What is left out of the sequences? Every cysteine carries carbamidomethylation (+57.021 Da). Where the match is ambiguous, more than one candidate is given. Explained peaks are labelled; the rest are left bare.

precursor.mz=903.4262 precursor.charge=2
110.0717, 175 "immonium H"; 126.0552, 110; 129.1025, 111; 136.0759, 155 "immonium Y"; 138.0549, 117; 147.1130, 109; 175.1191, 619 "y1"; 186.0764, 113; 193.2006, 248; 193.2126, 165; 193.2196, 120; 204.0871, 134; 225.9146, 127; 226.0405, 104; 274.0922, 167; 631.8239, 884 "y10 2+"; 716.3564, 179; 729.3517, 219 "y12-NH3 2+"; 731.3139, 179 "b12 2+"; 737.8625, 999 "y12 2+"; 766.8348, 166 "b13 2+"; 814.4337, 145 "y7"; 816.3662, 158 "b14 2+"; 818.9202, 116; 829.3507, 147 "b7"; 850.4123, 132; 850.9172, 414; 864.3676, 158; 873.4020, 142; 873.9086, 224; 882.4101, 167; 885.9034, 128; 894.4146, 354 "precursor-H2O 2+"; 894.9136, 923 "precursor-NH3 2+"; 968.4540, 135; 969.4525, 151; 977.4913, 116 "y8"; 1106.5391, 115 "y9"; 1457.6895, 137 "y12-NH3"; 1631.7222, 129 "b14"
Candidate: AMEPDREYHFGQAVR
Confidence: 0.99
Modifications: none
Monoisotopic mass: 1804.8315 Da
Bond coverage: 8 of 14
Protein's organism: Homo sapiens
Stretches of unproven order: A1-E3, P4-D5, H9-Q12

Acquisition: Source species: Homo sapiens. Recorded for this sample: material: blood plasma. Fragmentation mode: HCD.